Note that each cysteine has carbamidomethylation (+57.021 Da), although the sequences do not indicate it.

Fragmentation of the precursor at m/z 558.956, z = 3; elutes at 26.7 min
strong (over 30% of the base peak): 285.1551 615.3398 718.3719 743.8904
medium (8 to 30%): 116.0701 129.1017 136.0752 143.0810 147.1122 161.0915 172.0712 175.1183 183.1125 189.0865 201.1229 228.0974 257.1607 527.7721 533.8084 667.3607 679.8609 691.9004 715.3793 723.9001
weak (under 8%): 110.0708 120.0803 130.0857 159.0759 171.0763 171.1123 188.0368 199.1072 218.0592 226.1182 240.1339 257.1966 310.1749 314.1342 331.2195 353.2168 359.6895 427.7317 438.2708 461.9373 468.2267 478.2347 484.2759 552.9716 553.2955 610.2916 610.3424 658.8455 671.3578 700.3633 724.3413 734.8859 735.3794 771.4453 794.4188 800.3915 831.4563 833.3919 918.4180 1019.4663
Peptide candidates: {"STGAEYVILGHSERR": 0.99}
Formula: C71H115N23O24 | Calculated mass: 1673.8485 Da | Cleavages seen: 10 of 14 | Protein's organism: Prevotella intermedia | Measured neutral mass: 1673.846 Da | Residues whose order the peaks leave open: L9-E13
Peak annotations: 110.0708 = immonium H, 136.0752 = immonium Y, 159.0759 = internal-TG, 161.0915 = a2, 171.0763 = b2-H2O, 171.1123 = internal-LG, 175.1183 = y1, 189.0865 = b2, 228.0974 = b3-H2O, 331.2195 = y2, 427.7317 = y7++, 484.2759 = y8++, 533.8084 = y9++, 615.3398 = y10++, 679.8609 = y11++, 715.3793 = y12++, 724.3413 = y6-NH3, 734.8859 = y13-H2O++, 735.3794 = y13-NH3++, 743.8904 = y13++, 794.4188 = y14++

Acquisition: Sampled organism(s): Prevotella intermedia ATCC 25611 = DSM 20706. Conditions of this sample: strain: ATCC 25611; medium: brain-heart infusion and tryptic soy broth with hemin, vitamin K and cysteine; time: 24 h growth. The peptides result from digestion with trypsin. MS/MS acquired on Orbitrap Fusion Lumos.